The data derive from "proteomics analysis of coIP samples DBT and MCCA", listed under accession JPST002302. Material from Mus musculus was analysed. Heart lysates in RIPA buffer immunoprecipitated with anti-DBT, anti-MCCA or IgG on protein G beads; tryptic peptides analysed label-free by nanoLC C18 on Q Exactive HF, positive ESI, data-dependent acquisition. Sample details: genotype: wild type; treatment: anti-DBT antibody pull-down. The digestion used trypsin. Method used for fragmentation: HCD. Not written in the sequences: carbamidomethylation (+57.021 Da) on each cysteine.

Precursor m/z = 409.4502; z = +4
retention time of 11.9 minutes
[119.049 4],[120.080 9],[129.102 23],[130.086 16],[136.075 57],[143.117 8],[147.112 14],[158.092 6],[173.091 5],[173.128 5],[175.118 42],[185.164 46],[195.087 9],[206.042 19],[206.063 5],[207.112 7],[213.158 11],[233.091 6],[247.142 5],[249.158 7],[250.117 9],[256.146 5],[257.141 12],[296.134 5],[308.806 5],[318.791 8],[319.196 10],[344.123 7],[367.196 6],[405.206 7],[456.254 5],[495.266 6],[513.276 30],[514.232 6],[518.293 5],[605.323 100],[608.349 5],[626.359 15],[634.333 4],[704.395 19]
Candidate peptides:
1. (ac)-MKETAENYLGHTAK (possible, 40%)
Assigned peaks:
ion	m/z
y1-H2O	129.102
y1-NH3	130.086
imm Y	136.075
y1	147.112
y5++	257.141
GHT internal	296.134
y3	319.196
y4	456.254
y5-H2O	495.266
y5	513.276
b4-H2O	514.232
y6-H2O	608.349
y6	626.359